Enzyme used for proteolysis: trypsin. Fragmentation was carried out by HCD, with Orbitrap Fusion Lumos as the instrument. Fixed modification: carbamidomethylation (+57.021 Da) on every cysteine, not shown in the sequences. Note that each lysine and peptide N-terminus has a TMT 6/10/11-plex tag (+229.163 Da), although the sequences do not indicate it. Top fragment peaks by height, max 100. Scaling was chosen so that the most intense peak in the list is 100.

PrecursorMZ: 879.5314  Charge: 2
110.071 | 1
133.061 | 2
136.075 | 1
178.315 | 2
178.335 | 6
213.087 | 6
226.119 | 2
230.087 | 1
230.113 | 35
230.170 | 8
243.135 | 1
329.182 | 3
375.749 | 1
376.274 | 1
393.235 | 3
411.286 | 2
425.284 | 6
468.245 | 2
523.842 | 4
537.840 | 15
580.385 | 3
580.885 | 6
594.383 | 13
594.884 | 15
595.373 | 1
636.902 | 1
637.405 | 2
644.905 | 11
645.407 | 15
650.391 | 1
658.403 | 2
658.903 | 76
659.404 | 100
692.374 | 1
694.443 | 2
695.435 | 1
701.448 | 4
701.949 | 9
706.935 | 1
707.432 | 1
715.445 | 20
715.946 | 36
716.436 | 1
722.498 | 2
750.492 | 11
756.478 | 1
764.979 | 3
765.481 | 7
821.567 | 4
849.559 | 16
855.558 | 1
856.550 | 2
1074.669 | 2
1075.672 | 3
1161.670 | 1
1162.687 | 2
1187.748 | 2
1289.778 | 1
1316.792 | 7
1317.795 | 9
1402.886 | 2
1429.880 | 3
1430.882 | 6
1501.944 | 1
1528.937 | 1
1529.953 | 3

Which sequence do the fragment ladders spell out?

The precursor, m/z 879.5314 with charge state 2+, has neutral mass 1757.048 Da.

y series (read from the C-terminus; start 19.018, water plus a proton):
y1 133.061: +114.043 = N
y2 230.113: +97.052 = P
y3 329.182: +99.069 = V
Gap from the last y ion to MH+: 1428.87 = a gap of unknown composition

The b-ion series, read from the N-terminus, with a start of 1.007 (one proton):
b1 393.235: +392.228 = Y with the terminal +229.16
b2 750.492: +357.257 = K(+229.16)
b3 849.559: +99.067 = V
b5 1074.669: +225.110 = possibly P + Q (order not shown)
b6 1187.748: +113.079 = L/I
b7 1316.792: +129.044 = E
b8 1429.880: +113.088 = L/I
b9 1528.937: +99.057 = V
From the final b ion to the whole peptide (MH+ minus water): 211.11 = possibly N + P (order not shown)

Sequence with mass gaps: YKV[225.110 Da]LELVPN. L stands for leucine or isoleucine, which have the same mass.

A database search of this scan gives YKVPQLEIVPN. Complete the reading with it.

The gap of 225.110 is PQ, calculated 225.111.
Peptide mass: 1757.049 Da (calculated).

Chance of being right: 99%
Ion assignments:
| m/z | ion |
|---|---|
| 133.061 | y1+ |
| 136.075 | immonium Y |
| 213.087 | y2-NH3+ |
| 226.119 | int(PQ) |
| 230.113 | y2+ |
| 230.170 | whole tag |
| 243.135 | int(LE) |
| 329.182 | y3+ |
| 393.235 | b1+ |
| 468.245 | int(PQLE) |
| 537.840 | b5++ |
| 594.383 | b6++ |
| 594.884 | b6++ M+1 |
| 650.391 | b7-NH3++ |
| 658.903 | b7++ |
| 659.404 | b7++ M+1 |
| 706.935 | b8-NH3++ |
| 707.432 | b8-NH3++ M+1 |
| 715.445 | b8++ |
| 722.498 | a2+ |
| 750.492 | b2+ |
| 764.979 | b9++ |
| 821.567 | a3+ |
| 849.559 | b3+ |
| 1074.669 | b5+ |
| 1075.672 | b5+ M+1 |
| 1187.748 | b6+ |
| 1316.792 | b7+ |
| 1317.795 | b7+ M+1 |
| 1429.880 | b8+ |
| 1528.937 | b9+ |